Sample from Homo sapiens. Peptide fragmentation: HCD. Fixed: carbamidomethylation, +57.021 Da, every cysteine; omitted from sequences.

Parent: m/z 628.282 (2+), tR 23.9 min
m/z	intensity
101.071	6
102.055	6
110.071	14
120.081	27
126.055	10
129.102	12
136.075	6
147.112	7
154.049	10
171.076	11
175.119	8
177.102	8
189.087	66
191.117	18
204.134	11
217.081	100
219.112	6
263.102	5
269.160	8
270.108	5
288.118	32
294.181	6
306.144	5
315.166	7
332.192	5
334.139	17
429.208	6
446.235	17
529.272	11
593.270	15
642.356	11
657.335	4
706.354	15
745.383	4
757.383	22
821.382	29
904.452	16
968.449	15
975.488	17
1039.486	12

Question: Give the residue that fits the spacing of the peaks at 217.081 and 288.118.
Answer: The gap equals 71.037 and corresponds to alanine (A), which has a residue mass of 71.037.

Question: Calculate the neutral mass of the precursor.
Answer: In daltons, 1254.549, from (m/z − 1.00728) × 2.

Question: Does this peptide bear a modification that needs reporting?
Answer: Yes. To report: oxidation on M7.

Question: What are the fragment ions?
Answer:
147.112 y1 +K
204.134 y2 +G
332.192 y3 +Q
446.235 y4 +N
593.270 y5 +M[Oxidation]
706.354 y6 +L
821.382 y7 +D
968.449 y8 +F
1039.486 y9 +A
217.081 b2 +SE
288.118 b3 +A
129.102 y1-H2O
315.166 y3-NH3
429.208 y4-NH3
529.272 y5-CH4SO
642.356 y6-CH4SO
757.383 y7-CH4SO
904.452 y8-CH4SO
975.488 y9-CH4SO
270.108 b3-H2O
189.087 a2
191.117 int(AF-CO)
219.112 int(AF)
263.102 int(FD)
334.139 int(AFD)
101.071 Q immonium
102.055 E immonium
120.081 F immonium

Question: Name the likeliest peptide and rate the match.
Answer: SEAFDLM[Oxidation]NQGK (near certain, 99%)

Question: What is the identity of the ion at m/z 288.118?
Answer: mz=288.118; ion=b3; description=the first 3 residues (SEA), charge 1+

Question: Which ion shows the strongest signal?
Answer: At m/z 217.081 the ion is b2, which denotes the first 2 residues (SE), charge 1+.

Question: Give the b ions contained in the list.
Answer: b2 and b3.

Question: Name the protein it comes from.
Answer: All-trans-retinol dehydrogenase [NAD(+)] ADH4 (ADH4, P08319), residues 362 to 372.